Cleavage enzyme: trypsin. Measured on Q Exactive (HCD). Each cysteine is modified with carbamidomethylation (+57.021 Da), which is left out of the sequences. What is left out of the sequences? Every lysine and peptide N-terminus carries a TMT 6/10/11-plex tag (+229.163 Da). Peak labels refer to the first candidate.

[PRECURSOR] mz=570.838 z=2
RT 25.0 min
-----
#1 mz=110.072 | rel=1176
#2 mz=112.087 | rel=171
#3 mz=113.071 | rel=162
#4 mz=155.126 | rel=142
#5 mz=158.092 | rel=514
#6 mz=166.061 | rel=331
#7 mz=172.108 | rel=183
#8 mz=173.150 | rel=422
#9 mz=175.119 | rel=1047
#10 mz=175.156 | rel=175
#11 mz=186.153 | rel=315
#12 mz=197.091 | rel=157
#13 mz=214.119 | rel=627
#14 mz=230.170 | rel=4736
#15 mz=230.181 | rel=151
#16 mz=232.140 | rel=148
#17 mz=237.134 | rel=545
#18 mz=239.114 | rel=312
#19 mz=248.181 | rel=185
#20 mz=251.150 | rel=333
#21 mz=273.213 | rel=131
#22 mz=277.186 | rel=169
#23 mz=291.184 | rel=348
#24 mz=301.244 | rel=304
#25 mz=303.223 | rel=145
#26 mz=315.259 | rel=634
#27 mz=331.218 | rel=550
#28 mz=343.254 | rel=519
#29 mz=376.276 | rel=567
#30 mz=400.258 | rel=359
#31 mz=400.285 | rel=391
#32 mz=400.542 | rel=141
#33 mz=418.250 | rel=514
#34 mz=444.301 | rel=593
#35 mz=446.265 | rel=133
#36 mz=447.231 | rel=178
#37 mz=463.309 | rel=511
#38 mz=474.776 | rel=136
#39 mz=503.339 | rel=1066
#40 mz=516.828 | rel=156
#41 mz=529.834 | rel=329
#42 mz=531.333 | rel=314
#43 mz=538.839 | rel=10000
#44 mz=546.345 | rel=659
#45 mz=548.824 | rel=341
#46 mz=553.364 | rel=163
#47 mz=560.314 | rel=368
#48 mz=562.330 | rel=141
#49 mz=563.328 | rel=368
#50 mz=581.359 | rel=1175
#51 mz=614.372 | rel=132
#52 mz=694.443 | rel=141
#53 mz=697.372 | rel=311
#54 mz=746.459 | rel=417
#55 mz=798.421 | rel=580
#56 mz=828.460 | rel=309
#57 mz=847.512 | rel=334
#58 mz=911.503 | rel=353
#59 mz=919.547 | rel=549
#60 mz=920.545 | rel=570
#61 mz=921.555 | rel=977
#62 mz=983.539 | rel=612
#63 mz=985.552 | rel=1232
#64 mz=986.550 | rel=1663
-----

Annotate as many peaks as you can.
110.07 Imm-H | 112.09 Imm-R-NH3 | 158.09 y1-NH3 | 175.12 y1 | 230.17 cleaved tag | 232.14 y2 | 315.26 a1 | 343.25 b1 | 444.30 b2 | 446.27 b6-H2O++ | 447.23 y4 | 474.78 b7-H2O++ | 553.36 a3 | 560.31 y5 | 581.36 b3 | 694.44 b4 | 697.37 y6 | 798.42 y7

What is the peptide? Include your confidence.
LTHINTGR (confidence 99%)

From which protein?
Stromal cell derived factor 2 (Sdf2, D4A4H5), residues 102 to 109.